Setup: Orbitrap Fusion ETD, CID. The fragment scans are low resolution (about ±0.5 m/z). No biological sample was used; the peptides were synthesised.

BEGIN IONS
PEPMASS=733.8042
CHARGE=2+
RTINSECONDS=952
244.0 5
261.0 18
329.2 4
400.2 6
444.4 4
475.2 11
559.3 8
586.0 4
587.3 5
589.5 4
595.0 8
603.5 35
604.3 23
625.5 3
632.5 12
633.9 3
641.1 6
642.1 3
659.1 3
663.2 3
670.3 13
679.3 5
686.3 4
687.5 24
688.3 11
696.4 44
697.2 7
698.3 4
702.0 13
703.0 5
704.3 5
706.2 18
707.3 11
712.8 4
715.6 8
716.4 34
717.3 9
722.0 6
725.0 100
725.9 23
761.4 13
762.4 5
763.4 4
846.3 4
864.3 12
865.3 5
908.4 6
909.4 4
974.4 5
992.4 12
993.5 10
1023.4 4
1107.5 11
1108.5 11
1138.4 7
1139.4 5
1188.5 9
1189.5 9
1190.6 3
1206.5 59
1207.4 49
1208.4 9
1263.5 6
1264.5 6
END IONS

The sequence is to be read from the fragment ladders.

Precursor record: m/z 733.8042 | charge 2+ | neutral mass 1465.594 Da.

Beginning at water plus a proton (19.018), read the y ions from the C-terminus:
y 261.0: +242.0 = a gap (could be E + L/I, or K/Q + N, in either order)
y 475.2: +214.2 = a gap (could be D + V, or L/I + T, in either order)
y 704.3: +229.1 = a gap (could be D + N, or K/Q + T, in either order)
y 761.4: +57.1 = G
y 908.4: +147.0 = a mass that would fit F, or M(+15.99)
y 1023.4: +115.0 = D
y 1138.4: +115.0 = D
Gap from the last y ion to MH+: 328.2 = a gap (residues unknown)

b ladder, read from the N-terminal end, beginning with a proton (1.007):
b 329.2: +328.2 = a gap (residues unknown)
b 559.3: +230.1 = a gap (could be D + D, or E + T, or M + V, in either order)
b 706.2: +146.9 = a mass that would fit F, or M(+15.99)
b 864.3: +158.1 = a gap (could be A + S, or G + T, in either order)
b 992.4: +128.1 = K/Q
b 1107.5: +115.1 = D
b 1206.5: +99.0 = V
b 1263.5: +57.0 = G
Last b -> MH+ - H2O (whole peptide): 185.1 = a gap (could be A + N, or G + K/Q, in either order)

b 864.3 plus y 704.3 differs from the neutral mass plus two protons by 101.0 = T

That gives <328.2>DD<146.9>GT(K/Q)DVG<185.1>; these steps do not settle the rest.

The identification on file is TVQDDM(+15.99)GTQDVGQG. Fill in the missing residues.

TVQ accounts for the 328.2 gap (calc. 328.175).
M(+15.99) accounts for the 146.9 gap (calc. 147.035).
QG accounts for the 185.1 gap (calc. 185.080).
Peptide mass: 1465.599 Da (calculated).

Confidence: very strong
Peak identities:
  261.0 y3
  475.2 y5
  704.3 y7
  761.4 y8
  908.4 y9
  1023.4 y10
  1138.4 y11
  329.2 b3
  559.3 b5
  706.2 b6
  864.3 b8
  992.4 b9
  1107.5 b10
  1206.5 b11
  1263.5 b12
  244.0 y3-NH3
  686.3 y7-H2O
  846.3 b8-H2O
  974.4 b9-H2O
  1188.5 b11-H2O
  1189.5 b11-NH3
  725.0 p-H2O++
  762.4 y8 isotope
  865.3 b8 isotope
  909.4 y9 isotope
  1139.4 y11 isotope
  1190.6 b11-NH3 isotope
  1207.4 b11 isotope
  1264.5 b12 isotope